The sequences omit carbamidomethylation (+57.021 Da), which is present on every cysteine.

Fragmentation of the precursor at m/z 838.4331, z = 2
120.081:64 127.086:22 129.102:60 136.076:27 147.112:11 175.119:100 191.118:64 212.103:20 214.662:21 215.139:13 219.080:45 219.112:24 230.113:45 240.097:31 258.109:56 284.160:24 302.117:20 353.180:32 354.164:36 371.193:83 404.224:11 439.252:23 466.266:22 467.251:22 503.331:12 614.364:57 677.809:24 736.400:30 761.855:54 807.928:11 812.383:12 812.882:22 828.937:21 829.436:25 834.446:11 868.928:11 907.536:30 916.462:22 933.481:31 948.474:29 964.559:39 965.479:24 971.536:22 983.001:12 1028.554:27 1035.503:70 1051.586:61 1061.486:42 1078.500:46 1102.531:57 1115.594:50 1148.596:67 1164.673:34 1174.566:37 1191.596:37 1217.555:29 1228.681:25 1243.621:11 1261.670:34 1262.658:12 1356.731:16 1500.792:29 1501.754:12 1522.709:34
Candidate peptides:
* M[+15.9949]ATQLSGPLM[+15.9949]PITQR (confident)
Molecular formula: C70H122N20O23S2; Error: +5.0 ppm; Share of listed intensity explained: 27%; Backbone bonds with an ion: 9 of 14; Protein: 60S ribosomal protein L13 (DPMN_177720, A0A9D4IKG3); Protein positions: 146-160; Taxon: Dreissena polymorpha; Residues whose order the peaks leave open: M1-A2, P8-M10, P11-I12, T13-Q14
Peak labels:
175.119 y1
404.224 y3
614.364 y5
971.536 y8
1028.554 y9
1115.594 y10
1228.681 y11
1356.731 y12
219.080 b2
1501.754 b14
907.536 y8-CH4SO
964.559 y9-CH4SO
1051.586 y10-CH4SO
1164.673 y11-CH4SO
302.117 b3-H2O
829.436 precursor-H2O^2

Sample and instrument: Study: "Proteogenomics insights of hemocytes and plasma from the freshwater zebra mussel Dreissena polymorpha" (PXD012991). Sampled organism(s): Dreissena polymorpha. Cleavage enzyme: trypsin. MS instrument: Q Exactive.